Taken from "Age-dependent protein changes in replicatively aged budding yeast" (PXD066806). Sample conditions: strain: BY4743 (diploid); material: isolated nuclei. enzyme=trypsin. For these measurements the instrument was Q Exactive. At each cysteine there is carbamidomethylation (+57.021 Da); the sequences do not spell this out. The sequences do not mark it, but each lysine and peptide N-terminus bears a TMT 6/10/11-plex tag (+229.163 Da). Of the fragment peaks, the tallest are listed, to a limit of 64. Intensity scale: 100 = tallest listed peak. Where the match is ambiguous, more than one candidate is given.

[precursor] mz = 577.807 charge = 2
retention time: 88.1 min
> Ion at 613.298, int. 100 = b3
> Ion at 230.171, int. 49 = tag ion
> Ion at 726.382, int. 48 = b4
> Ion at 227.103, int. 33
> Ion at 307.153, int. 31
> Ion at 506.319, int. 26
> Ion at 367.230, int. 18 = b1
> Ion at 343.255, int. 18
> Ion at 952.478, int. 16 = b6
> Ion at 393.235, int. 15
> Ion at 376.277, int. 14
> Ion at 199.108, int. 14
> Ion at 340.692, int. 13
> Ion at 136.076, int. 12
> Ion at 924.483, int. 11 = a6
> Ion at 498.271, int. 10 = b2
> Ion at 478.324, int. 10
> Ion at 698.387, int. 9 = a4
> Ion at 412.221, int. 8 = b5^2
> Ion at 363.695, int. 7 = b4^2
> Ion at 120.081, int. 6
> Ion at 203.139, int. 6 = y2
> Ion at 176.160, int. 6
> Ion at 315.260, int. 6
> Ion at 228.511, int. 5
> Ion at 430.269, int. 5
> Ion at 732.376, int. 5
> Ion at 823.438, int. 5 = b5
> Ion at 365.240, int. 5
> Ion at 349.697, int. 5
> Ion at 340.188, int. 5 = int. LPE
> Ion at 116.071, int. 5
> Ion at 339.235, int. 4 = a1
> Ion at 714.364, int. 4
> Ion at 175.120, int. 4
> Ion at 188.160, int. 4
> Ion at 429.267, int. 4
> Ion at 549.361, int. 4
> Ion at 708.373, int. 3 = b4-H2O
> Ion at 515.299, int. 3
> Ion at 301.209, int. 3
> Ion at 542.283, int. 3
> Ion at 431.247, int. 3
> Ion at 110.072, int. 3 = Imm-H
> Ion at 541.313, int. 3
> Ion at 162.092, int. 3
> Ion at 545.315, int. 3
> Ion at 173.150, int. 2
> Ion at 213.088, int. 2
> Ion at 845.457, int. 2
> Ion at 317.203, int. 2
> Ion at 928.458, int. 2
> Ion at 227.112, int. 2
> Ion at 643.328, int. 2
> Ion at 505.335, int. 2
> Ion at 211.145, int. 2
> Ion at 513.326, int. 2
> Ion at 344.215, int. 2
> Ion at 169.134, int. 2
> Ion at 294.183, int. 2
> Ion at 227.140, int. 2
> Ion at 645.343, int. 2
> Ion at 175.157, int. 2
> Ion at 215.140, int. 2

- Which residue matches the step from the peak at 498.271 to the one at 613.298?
  The observed gap, 115.027, agrees with the residue mass of aspartate (D), 115.027.

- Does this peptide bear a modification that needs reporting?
  The answer is no.

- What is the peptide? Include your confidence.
  1. HMDLPEIA (prob. 0.98)